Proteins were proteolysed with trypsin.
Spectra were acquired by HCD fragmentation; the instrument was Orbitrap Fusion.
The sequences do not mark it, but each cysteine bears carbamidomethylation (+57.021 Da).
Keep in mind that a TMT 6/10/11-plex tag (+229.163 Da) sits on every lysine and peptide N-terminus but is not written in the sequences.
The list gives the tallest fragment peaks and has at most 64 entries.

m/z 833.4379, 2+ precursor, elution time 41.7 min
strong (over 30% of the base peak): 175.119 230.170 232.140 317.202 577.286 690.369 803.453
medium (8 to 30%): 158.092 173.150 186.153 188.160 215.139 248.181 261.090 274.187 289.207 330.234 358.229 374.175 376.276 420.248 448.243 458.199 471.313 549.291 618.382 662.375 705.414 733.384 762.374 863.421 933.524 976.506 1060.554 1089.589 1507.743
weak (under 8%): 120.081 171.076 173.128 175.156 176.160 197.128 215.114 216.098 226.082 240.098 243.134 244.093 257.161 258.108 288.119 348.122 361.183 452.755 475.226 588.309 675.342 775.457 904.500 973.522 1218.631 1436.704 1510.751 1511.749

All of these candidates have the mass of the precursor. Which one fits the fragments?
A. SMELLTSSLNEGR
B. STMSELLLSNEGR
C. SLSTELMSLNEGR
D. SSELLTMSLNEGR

The peptide is SMELLTSSLNEGR (A). b and y ions matched: 17 for A, 7 for B, 7 for C and 7 for D.

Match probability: 0.99
Matched peaks: y1-NH3 at 158.092, y1 at 175.119, int. LT-H2O at 197.128, y2-NH3 at 215.114, int. LT at 215.139, int. NE-CO at 216.098, int. NE-H2O at 226.082, intact tag at 230.170, y2 at 232.140, int. EL at 243.134, int. NE at 244.093, int. ME at 261.090, a1 at 289.207, b1 at 317.202, y3 at 361.183, int. MEL at 374.175, a2 at 420.248, b2 at 448.243, y4-NH3 at 458.199, y4 at 475.226, a3 at 549.291, b3 at 577.286, y5 at 588.309, a4 at 662.375, y6 at 675.342, b4 at 690.369, y7 at 762.374, a5 at 775.457, b5 at 803.453, y8 at 863.421, b6 at 904.500, b7-H2O at 973.522, y9 at 976.506, b8-H2O at 1060.554, y10 at 1089.589, y11 at 1218.631